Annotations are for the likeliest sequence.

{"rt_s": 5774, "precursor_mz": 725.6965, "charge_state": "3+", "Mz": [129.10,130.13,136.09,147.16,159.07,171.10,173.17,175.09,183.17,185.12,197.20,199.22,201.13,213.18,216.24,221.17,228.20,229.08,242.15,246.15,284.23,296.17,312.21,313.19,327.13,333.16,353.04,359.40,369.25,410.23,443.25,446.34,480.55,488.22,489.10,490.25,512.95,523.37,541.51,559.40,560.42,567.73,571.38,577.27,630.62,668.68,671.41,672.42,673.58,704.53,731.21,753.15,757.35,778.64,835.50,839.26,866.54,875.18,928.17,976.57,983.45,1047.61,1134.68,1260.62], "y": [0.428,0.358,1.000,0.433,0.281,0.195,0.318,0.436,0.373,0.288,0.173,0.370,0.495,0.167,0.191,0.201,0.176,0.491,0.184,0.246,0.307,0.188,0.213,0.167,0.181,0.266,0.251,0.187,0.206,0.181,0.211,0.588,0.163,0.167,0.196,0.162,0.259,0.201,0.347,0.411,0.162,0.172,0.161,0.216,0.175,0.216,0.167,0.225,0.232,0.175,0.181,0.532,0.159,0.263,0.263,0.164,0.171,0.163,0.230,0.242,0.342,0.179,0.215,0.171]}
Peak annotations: {"y1 +K": 147.16, "y2 +V": 246.15, "y3 +L": 359.40, "y5 +SM": 577.27, "y7 +FD": 839.26, "y8 +H": 976.57, "y9 +A": 1047.61, "y10 +S": 1134.68, "y10 2+": 567.73, "y14 2+": 753.15, "y16 2+ +NL": 866.54, "b2 +LD": 229.08, "b7": 671.41, "y1-H2O": 129.10, "y2-H2O": 228.20, "a2": 201.13}
Top hit: LDGGTNLGAEISAHFDSMLVK (confidence 99%)
Calculated mass: 2174.0678 Da | Explained intensity: 27% | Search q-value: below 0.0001 | Protein: Pyruvate carboxylase (pca, I7G857) | Organism: Mycolicibacterium smegmatis

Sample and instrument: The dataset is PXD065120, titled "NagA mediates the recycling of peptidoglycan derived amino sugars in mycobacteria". Sample: Mycolicibacterium smegmatis. The sample: material: whole cells; medium: Middlebrook 7H9; time: mid-exponential phase (OD600 0.8); genotype: wild type. Protease used: trypsin. Instrument | Orbitrap Fusion. Fragment masses are of low resolution, good to about 0.5 m/z.